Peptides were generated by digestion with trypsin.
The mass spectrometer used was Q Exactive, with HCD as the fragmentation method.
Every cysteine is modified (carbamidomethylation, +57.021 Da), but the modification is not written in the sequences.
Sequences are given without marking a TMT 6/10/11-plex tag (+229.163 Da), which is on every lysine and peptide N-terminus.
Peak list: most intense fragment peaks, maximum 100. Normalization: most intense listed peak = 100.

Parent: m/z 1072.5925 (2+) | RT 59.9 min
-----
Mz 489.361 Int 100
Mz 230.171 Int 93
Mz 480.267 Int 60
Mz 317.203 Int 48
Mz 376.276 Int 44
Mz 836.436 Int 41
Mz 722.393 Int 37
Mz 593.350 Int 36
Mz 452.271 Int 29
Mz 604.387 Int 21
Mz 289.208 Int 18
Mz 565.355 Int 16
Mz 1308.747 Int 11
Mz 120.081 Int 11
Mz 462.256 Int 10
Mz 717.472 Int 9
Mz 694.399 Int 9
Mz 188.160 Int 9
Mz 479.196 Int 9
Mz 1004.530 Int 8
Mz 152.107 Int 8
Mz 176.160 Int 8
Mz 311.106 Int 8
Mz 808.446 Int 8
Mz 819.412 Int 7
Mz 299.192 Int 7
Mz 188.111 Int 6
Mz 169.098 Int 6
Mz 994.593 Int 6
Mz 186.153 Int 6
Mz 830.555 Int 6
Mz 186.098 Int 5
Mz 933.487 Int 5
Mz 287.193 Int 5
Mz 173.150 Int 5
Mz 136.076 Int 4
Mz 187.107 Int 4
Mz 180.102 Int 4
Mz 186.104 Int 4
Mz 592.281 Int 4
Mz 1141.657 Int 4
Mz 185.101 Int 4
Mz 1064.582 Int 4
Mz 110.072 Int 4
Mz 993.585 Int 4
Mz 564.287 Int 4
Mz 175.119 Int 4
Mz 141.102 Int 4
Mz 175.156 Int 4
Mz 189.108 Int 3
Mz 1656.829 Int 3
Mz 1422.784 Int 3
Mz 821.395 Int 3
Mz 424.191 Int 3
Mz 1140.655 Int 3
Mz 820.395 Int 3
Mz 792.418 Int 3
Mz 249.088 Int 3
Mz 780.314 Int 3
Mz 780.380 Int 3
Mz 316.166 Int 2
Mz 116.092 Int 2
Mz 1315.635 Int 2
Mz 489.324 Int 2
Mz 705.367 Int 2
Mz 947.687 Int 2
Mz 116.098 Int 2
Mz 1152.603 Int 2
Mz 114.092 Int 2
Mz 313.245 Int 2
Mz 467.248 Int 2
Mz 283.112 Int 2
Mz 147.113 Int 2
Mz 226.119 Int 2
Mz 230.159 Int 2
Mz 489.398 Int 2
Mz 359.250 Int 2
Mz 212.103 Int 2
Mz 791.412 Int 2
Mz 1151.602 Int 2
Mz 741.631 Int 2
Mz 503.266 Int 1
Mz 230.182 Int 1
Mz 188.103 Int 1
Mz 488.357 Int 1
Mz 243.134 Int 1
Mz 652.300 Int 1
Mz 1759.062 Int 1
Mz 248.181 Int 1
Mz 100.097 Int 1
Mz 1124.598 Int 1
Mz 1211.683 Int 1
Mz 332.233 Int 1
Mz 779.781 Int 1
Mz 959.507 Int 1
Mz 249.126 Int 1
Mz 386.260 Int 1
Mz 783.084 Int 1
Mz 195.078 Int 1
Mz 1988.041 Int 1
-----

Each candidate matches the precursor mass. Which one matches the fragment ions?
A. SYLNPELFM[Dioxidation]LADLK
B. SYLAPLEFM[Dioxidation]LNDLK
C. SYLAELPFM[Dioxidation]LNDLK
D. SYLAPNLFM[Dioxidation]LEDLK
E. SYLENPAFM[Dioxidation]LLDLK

Answer: E

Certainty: 90%
Assignments: 120.081 imm(F), 136.076 imm(Y), 141.102 internal PA-CO, 169.098 internal PA, 212.103 internal NP, 230.171 intact tag, 243.134 internal LE, 283.112 internal FM[Dioxidation]-CO, 289.208 a1, 311.106 internal FM[Dioxidation], 316.166 internal PAF, 317.203 b1, 359.250 y1-NH3, 376.276 y1, 424.191 internal FM[Dioxidation]L, 452.271 a2, 462.256 b2-H2O, 479.196 internal PAFM[Dioxidation], 480.267 b2, 489.361 y2, 565.355 a3, 592.281 internal PAFM[Dioxidation]L, 593.350 b3, 604.387 y3, 694.399 a4, 705.367 internal PAFM[Dioxidation]LL, 717.472 y4, 722.393 b4, 808.446 a5, 819.412 b5-NH3, 830.555 y5, 836.436 b5, 933.487 b6, 993.585 y6, 1004.530 b7, 1140.655 y7, 1141.657 y7 iso1, 1151.602 b8, 1152.603 b8 iso1, 1211.683 y8, 1308.747 y9, 1422.784 y10